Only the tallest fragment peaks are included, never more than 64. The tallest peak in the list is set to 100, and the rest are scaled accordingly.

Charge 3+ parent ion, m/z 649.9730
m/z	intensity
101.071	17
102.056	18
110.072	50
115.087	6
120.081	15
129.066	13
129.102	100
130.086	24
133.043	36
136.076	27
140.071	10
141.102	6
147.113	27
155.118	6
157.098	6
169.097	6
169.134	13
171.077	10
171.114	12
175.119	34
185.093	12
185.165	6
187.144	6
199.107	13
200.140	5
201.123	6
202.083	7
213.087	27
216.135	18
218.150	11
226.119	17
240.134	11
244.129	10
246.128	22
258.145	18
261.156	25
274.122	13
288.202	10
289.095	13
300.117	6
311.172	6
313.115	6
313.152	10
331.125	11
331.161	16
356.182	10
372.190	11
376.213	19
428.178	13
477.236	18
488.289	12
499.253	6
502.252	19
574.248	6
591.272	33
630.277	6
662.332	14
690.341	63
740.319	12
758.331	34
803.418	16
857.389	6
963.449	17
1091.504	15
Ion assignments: 147.113: y(1); 261.156: y(2); 477.236: y(4); 591.272: y(5); 690.341: y(6); 803.418: y(7); 963.449: y(8); 1091.504: y(10); 216.135: b(2); 331.161: b(3); 630.277: b(6); 758.331: b(7); 857.389: b(8); 129.102: y(1)-H2O; 130.086: y(1)-NH3; 244.129: y(2)-NH3; 372.190: y(3)-H2O; 574.248: y(5)-NH3; 199.107: b(2)-NH3; 313.152: b(3)-H2O; 740.319: b(7)-H2O; 289.095: int. GAC[Carbamidomethyl]; 300.117: int. PN[Deamidated]S; 313.115: int. N[Deamidated]SQ-H2O; 331.125: int. N[Deamidated]SQ; 428.178: int. PN[Deamidated]SQ; 101.071: imm Q; 102.056: imm E; 133.043: imm C(cam)
Top hit: SKDPN[Deamidated]SQVGAC[Carbamidomethyl]IVNSENK
Estimated confidence: 0.90
Not ruled out: SKDPNSQ[Deamidated]VGAC[Carbamidomethyl]IVNSENK (0.10)
Modified residues: deamidation on N5 and carbamidomethylation on C11
Elemental formula: C78H130N24O32S
Explained intensity: 56%
Backbone bonds with an ion: 12 of 17
Protein match: Deoxycytidylate deaminase (DCTD, P32321)
Residues: 30-47
Measured neutral mass: 1946.897 Da
Order not shown by the fragments: S1-K2, P4-S6, G9-A10, S15-E16

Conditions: Organism: Homo sapiens. Recorded for this sample: material: primary fibroblasts; treatment: interleukin 1-beta; extract: cytoplasmic fraction; method: Q Exactive, data-dependent, label-free. Protease for the digest: trypsin. Which fragmentation method? HCD.